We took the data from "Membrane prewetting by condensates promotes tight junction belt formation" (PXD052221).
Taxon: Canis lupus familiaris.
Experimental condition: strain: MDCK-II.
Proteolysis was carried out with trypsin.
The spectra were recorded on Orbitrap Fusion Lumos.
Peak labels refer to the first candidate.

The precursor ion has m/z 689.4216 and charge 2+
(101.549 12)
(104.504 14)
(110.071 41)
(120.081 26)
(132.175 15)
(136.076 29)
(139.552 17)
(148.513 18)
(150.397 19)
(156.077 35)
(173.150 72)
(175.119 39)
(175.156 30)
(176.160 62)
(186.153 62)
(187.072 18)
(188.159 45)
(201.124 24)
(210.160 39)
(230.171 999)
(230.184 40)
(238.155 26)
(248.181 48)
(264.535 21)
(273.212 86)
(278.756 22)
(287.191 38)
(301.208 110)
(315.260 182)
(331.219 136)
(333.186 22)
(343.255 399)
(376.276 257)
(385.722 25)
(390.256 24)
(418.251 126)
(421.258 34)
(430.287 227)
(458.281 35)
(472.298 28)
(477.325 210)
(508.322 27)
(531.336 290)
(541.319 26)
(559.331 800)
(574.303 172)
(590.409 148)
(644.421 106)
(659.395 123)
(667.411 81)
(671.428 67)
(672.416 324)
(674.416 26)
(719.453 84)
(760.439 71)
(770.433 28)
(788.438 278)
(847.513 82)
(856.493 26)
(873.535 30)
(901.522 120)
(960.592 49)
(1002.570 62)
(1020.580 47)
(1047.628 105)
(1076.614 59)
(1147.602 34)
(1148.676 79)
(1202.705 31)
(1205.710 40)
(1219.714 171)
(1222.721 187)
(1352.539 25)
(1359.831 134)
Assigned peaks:
230.171 → intact tag
331.219 → b1+
376.276 → y1+
390.256 → a2+
418.251 → b2+
477.325 → y2+
531.336 → b3+
590.409 → y3+
659.395 → b4+
719.453 → y4+
760.439 → a5+
770.433 → b5-H2O+
788.438 → b5+
847.513 → y5+
901.522 → b6+
960.592 → y6+
1002.570 → b7+
1047.628 → y7+
Best candidate: (tmt)-TSLQEITK(tmt) (0.99)
PTMs: a TMT 6/10/11-plex tag on the N-terminus and a TMT 6/10/11-plex tag on K8 | Formula: C55[13C]8H110N12[15N]2O19 | Theoretical neutral mass: 1376.8281 Da | Error: +0.4 ppm | Protein's organism: Canis lupus | Precursor neutral mass: 1376.829 Da | Order not shown by the fragments: none